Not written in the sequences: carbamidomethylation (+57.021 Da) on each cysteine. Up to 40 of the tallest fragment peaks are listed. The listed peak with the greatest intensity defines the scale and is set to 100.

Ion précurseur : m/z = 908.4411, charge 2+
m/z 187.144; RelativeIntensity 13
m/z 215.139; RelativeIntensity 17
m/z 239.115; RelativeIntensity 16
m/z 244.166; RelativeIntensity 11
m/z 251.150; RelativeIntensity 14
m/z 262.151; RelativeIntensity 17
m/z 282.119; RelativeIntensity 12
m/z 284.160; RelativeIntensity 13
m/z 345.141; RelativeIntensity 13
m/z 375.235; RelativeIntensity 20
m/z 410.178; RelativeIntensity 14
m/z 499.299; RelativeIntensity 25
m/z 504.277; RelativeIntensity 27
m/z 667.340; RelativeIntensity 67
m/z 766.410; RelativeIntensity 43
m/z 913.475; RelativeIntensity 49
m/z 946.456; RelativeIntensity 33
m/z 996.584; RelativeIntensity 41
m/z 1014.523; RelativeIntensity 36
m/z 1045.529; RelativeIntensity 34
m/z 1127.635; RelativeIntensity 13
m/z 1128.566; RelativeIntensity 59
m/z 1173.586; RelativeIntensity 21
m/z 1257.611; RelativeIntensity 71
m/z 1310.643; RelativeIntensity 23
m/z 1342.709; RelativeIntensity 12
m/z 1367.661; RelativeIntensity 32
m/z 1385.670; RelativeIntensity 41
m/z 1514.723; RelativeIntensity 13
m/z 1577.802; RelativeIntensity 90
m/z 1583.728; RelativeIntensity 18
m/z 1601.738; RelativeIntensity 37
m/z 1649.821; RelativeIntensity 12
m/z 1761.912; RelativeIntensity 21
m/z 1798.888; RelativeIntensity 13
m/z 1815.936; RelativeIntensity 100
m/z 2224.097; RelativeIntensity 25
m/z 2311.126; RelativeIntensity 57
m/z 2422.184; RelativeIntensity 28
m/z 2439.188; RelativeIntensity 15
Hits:
1. ITSEQENTFVYELSR: firm, 99%
PTMs: none | Chemical formula: C79H122N20O29 | Calculated monoisotopic mass: 1814.8687 Da | Explained intensity: 48% | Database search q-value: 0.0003 | Residues the ladder does not order: I1-T2, S14-R15
Annotated peaks: 187.144: a2; 215.139: b2; 262.151: y2; 284.160: b3-18; 345.141: internal SEQ; 375.235: y3; 504.277: y4; 667.340: y5; 766.410: y6; 913.475: y7; 1014.523: y8; 1128.566: y9; 1257.611: y10; 1367.661: y11-18; 1385.670: y11; 1514.723: y12; 1583.728: y13-18; 1601.738: y13

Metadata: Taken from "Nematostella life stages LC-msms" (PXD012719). The sample originates from Nematostella vectensis. Digestion: trypsin. Instrument: Q Exactive. Peaks come from MaxQuant's processed lists, in which most multiply charged fragments are given as 1+.